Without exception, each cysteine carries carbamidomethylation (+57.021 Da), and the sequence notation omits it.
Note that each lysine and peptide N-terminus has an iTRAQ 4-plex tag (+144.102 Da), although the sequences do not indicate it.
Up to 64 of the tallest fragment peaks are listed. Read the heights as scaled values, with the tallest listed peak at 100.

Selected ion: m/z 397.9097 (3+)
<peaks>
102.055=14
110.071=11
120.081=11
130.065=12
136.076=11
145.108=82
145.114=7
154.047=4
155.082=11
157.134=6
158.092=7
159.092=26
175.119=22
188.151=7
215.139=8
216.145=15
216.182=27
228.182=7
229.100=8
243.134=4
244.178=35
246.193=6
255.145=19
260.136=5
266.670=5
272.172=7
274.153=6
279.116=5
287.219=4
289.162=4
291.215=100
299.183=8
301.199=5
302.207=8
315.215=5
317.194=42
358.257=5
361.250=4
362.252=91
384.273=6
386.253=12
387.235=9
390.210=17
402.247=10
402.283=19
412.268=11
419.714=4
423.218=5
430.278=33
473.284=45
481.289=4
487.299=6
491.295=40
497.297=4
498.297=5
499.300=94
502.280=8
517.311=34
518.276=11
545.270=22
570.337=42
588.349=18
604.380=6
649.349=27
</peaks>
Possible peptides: {"ATISALEAK": "99%"}
Modified residues: only the fixed ones
Molecular formula: C47[13C]6H94N12[15N]2O16
Mass error: -3.5 ppm
Bond coverage: 8 of 8
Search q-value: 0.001
Source protein: Myosin-10 (Myh10, Q61879)
Matched peaks:
291.215 → y1
362.252 → y2
491.295 → y3
604.380 → y4
216.145 → b1
317.194 → b2
430.278 → b3
517.311 → b4
588.349 → b5
473.284 → y3-H2O
299.183 → b2-H2O
412.268 → b3-H2O
499.300 → b4-H2O
570.337 → b5-H2O
188.151 → a1
402.283 → a3
215.139 → internal-TI
243.134 → internal-LE
102.055 → immonium E
145.108 → intact tag

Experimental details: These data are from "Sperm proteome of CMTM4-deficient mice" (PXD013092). The sample was obtained from Mus musculus. Sample conditions: material: sperm; itraq mix: Cmtm4 knockout and wild type. The digestion used trypsin. Run on Q Exactive.